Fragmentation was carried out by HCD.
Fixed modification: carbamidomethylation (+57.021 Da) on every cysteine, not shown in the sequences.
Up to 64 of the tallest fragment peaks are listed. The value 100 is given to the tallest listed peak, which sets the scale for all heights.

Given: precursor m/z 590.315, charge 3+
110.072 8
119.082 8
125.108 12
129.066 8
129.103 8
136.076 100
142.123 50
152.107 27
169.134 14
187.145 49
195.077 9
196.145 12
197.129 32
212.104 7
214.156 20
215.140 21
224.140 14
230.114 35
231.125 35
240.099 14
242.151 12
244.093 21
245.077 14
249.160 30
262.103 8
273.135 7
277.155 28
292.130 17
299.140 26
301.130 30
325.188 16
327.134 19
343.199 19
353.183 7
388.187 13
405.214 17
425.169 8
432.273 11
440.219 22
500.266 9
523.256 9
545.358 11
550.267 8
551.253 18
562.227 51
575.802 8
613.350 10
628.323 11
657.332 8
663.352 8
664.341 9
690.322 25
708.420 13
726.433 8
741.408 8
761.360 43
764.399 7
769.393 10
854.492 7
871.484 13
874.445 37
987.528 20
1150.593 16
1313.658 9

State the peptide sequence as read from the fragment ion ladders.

Precursor at m/z 590.315 and 3+, hence neutral mass 1767.923 Da.

Start at 19.018 (water plus a proton) and follow the y series from the C-terminus:
y2 262.103: +243.085 = possibly D + Q, or E + N, or G + W (order not shown)
y3 425.169: +163.066 = Y
y4 562.227: +137.058 = H
y5 690.322: +128.095 = K
y6 761.360: +71.038 = A
y7 874.445: +113.085 = L/I
y8 987.528: +113.083 = L/I
y9 1150.593: +163.065 = Y
y10 1313.658: +163.065 = Y
From: last y ion; to: whole peptide (MH+); difference: 455.27 = an unresolved gap

Start at 1.007 (a proton) and follow the b series from the N-terminus:
b2 215.140: +214.133 = possibly L/I + T (order not shown)
b3 343.199: +128.059 = Q

Given the precursor mass, the b ion at 343.199 and the y ion at 1313.658 break bonds that are 113.08 apart: L/I

Putting the steps together: [214.133 Da]QLYYLLAKHY[243.085 Da]. This is not a full sequence. I and L are not distinguished.

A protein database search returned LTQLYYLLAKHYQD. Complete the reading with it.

- LT: calculated 214.132, observed 214.133
- QD: calculated 243.086, observed 243.085
The whole peptide comes to 1767.920 Da, against 1767.923 measured.

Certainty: very strong
Assignments: {"262.103": "y2", "425.169": "y3", "562.227": "y4", "690.322": "y5", "761.360": "y6", "874.445": "y7", "987.528": "y8", "1150.593": "y9", "575.802": "y9++", "1313.658": "y10", "657.332": "y10++", "215.140": "b2", "343.199": "b3", "244.093": "y2-H2O", "245.077": "y2-NH3", "769.393": "y12-NH3++", "197.129": "b2-H2O", "325.188": "b3-H2O", "764.399": "b6-H2O", "187.145": "a2", "212.104": "internal TQ-H2O", "214.156": "internal QL-CO", "230.114": "internal TQ", "242.151": "internal QL", "249.160": "internal LY-CO", "273.135": "internal HY-CO", "277.155": "internal LY", "292.130": "internal YQ", "299.140": "internal YY-CO", "301.130": "internal HY", "327.134": "internal YY", "405.214": "internal QLY", "440.219": "internal LYY", "500.266": "internal AKHY", "110.072": "immonium H", "136.076": "immonium Y"}